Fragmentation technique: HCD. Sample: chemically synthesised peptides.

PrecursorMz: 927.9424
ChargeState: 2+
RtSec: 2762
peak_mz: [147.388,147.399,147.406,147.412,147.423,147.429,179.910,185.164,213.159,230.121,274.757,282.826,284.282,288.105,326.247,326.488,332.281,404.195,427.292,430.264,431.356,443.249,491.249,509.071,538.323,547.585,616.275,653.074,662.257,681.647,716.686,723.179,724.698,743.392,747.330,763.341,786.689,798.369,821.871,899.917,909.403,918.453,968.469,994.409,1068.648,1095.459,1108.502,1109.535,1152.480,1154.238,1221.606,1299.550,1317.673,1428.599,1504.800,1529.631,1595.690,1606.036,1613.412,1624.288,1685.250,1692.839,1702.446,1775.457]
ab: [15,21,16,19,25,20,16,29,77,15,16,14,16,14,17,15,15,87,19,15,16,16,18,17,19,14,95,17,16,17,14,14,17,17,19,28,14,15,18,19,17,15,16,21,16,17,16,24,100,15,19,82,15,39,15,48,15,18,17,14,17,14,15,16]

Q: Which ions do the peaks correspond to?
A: 404.195 (y3) | 616.275 (y5) | 763.341 (y6) | 994.409 (y8) | 1095.459 (y9) | 1152.480 (y10) | 1299.550 (y11) | 1428.599 (y12) | 1529.631 (y13) | 821.871 (y14 2+) | 213.159 (b2) | 326.247 (b3) | 427.292 (b4) | 538.323 (b5-H2O) | 1221.606 (b11-H2O) | 185.164 (a2) | 443.249 (int VITE) | 491.249 (int ITEF)

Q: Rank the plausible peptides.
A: IVITEFGTC(cam)AFPDPC(cam)K - 0.99

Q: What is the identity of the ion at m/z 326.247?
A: That peak, m/z 326.247, is b3: the first 3 residues (IVI), charge 1+.